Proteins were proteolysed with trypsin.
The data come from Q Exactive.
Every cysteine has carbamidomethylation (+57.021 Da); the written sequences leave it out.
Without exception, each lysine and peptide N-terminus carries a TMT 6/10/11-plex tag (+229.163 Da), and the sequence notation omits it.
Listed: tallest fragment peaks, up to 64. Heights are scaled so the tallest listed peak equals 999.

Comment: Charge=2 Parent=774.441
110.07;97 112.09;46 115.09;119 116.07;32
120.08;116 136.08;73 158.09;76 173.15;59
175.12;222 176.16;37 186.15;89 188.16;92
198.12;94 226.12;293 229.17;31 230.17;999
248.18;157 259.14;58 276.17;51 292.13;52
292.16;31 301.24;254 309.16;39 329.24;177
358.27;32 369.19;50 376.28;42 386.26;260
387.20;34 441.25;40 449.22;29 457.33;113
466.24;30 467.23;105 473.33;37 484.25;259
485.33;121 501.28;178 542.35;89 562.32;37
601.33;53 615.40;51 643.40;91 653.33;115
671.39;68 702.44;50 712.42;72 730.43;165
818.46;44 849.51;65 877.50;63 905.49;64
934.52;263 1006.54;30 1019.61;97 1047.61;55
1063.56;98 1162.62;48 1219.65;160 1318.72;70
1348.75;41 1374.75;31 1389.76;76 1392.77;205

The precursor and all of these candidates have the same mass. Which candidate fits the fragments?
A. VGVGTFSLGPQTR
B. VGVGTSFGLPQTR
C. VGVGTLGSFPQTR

Result: B, VGVGTSFGLPQTR.

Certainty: secure, 99%
Interpreted peaks: imm(R-NH3) 112.09; imm(F) 120.08; y1-NH3 158.09; y1 175.12; PQ-CO internal 198.12; PQ internal 226.12; intact tag 230.17; y2-NH3 259.14; y2 276.17; SFG internal 292.13; a1 301.24; b1 329.24; a2 358.27; b2 386.26; y3-NH3 387.20; a3 457.33; y4-NH3 484.25; b3 485.33; y4 501.28; b4 542.35; a5 615.40; b5 643.40; y6 671.39; a6 702.44; b6-H2O 712.42; b6 730.43; y7 818.46; a7 849.51; b7 877.50; y8 905.49; b8 934.52; y9 1006.54; a9 1019.61; b9 1047.61; y10 1063.56; y11 1162.62; y12 1219.65